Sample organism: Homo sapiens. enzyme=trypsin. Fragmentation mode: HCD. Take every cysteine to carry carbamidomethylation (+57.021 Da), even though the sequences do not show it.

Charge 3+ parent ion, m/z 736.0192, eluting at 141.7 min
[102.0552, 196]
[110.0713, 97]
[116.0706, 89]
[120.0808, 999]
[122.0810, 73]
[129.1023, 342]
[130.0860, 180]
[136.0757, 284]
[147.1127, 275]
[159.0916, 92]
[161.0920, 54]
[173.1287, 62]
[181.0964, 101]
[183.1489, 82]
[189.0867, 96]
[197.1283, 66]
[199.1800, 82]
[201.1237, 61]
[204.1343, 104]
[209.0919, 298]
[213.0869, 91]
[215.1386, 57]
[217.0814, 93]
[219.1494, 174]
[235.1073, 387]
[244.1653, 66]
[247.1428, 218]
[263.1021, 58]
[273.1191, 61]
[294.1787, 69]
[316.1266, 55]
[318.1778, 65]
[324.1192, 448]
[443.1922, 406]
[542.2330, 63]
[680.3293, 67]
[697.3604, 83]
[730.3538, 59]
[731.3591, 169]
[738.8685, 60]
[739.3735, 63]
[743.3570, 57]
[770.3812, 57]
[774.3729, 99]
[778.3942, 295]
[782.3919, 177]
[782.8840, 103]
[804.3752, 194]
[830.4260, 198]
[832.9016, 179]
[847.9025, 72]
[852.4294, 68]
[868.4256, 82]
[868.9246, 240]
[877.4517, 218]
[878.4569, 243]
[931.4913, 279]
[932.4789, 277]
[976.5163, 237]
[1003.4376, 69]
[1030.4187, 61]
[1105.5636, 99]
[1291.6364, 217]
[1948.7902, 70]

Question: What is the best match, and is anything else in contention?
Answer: (-17.03)-QPDFATSGQWEVVTESEGKK (0.90)

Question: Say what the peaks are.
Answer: {"Imm-E": 102.0552, "Imm-F": 120.0808, "y1-H2O": 129.1023, "y1-NH3": 130.0860, "y1": 147.1127, "Imm-W": 159.0916, "TS-CO internal": 161.0920, "VT-CO internal": 173.1287, "a2": 181.0964, "TS internal": 189.0867, "VT internal": 201.1237, "b2": 209.0919, "PD internal": 213.0869, "ES internal": 217.0814, "DF-CO internal": 235.1073, "DF internal": 263.1021, "SGQ internal": 273.1191, "WE internal": 316.1266, "b3": 324.1192, "b5": 542.2330, "precursor-NH3³⁺": 730.3538, "y13²⁺": 738.8685, "y13²⁺+i": 739.3735, "y7": 778.3942, "y14²⁺": 782.3919, "y15²⁺": 832.9016, "y16²⁺": 868.4256, "y8": 877.4517, "y8+i": 878.4569, "y9": 976.5163, "y10": 1105.5636, "y11": 1291.6364}